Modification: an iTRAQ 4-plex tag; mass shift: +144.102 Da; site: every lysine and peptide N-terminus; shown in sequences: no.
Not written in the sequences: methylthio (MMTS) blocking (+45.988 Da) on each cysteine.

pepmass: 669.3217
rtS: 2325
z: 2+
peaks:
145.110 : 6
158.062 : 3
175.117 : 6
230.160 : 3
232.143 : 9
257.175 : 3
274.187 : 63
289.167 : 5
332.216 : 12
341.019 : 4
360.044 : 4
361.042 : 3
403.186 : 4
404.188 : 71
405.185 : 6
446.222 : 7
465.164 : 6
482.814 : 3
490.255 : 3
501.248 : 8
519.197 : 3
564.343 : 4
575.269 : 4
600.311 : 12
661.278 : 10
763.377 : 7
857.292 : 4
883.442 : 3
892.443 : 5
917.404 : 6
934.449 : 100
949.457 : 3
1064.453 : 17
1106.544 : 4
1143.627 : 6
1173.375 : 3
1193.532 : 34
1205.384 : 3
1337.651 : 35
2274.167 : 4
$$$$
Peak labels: 175.12 y1 +R, 274.19 y2 +V, 575.27 y5 +EGD, 934.45 y8 +PVY, 232.14 b1 +S, 289.17 b2 +G, 404.19 b3 +D, 501.25 b4 +P, 600.31 b5 +V, 763.38 b6 +Y, 949.46 b8 +EG, 1064.45 b9 +D, 1337.65 prec, 465.16 internal YEGD, 145.11 intact tag
Candidate peptides: {"SGDPVYEGDVR": "confident"}
Mods: only the fixed ones; Mass error: -6.9 ppm; Intensity explained: 71%; Bond coverage: 9 of 10; Protein match: Disulfide reductase (DN052_09105, A0A2W1KFS0); Organism: Acidithiobacillus ferrooxidans

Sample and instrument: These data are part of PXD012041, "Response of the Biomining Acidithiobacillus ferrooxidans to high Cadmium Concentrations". The sample derives from Acidithiobacillus ferrooxidans ATCC 53993. Experimental condition: strain: ATCC 53993; material: cells; itraq mix: control (114), adapted to 100 mM CdSO4 (115), 60 min shock in 75 mM CdSO4 (116). Proteolysis: trypsin. What were the spectra measured on? TripleTOF 5600.